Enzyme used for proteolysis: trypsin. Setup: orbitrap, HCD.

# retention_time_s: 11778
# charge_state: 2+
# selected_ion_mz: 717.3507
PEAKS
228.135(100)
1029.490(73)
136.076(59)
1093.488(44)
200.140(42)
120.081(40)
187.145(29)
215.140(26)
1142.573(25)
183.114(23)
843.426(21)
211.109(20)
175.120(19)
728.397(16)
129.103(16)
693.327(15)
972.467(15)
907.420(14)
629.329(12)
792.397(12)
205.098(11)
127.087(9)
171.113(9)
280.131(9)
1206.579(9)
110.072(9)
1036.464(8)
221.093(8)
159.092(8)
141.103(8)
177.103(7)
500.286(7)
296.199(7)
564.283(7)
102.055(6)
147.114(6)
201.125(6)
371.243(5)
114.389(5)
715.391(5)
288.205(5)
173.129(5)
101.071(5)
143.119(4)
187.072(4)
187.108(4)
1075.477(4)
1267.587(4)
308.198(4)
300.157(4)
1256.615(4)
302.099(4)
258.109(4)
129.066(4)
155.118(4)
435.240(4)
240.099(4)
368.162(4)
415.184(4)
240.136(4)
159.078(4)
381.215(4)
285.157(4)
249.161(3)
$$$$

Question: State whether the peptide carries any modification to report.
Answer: Yes, the peptide carries oxidation on M10.

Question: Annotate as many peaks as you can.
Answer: 228.135 (b2); 1029.490 (y9-CH4SO); 1093.488 (y9); 200.140 (a2); 1142.573 (y10-CH4SO); 843.426 (y7-CH4SO); 211.109 (b2-NH3); 175.120 (y1); 728.397 (y6-CH4SO); 693.327 (y5); 972.467 (y8-CH4SO); 907.420 (y7); 629.329 (y5-CH4SO); 792.397 (y6); 1206.579 (y10); 1036.464 (y8); 500.286 (y4-CH4SO); 564.283 (y4); 102.055 (imm. E); 371.243 (y3-CH4SO); 288.205 (y2); 1075.477 (y9-H2O); 300.157 (int IGE); 1256.615 (y11-CH4SO); 302.099 (int GED); 435.240 (y3); 415.184 (int IGED); 381.215 (b4-NH3); 285.157 (int NIG)

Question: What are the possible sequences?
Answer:
1) LNIGEDVEEM(+15.99)LR [confident, 99%]

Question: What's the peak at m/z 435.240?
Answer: The peak at m/z 435.240 comes from y3, that is, the last 3 residues (MLR), charge 1+.